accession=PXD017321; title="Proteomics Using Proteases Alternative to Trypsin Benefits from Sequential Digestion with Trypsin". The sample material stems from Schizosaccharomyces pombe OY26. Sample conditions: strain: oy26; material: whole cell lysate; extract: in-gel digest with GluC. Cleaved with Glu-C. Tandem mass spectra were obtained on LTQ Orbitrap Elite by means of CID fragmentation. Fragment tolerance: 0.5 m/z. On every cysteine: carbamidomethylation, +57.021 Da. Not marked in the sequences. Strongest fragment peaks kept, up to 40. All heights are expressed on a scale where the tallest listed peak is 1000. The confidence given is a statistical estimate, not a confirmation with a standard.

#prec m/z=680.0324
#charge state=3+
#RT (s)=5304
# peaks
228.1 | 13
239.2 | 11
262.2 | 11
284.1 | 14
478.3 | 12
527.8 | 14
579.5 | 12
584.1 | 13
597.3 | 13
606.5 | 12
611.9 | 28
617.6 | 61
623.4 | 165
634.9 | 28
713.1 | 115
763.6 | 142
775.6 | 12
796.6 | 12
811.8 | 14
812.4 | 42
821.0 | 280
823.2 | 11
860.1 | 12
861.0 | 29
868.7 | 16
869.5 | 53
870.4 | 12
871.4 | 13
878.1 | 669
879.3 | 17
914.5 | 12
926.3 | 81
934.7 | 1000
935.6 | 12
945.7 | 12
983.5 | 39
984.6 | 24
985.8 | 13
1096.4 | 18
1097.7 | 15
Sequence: AVINDTVGTLVTRAYTSKE (prob. 99%)
Explained intensity: 80%; Bond coverage: 6 of 18; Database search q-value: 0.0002; From protein: Hexokinase-2 (hxk2, P50521)
Fragment matches:
y11²⁺ 634.9
y13²⁺ 713.1
y14²⁺ 763.6
y15²⁺ 821.0
y16²⁺ 878.1
y17²⁺ 934.7
y17³⁺ 623.4
y17-NH3²⁺ 926.3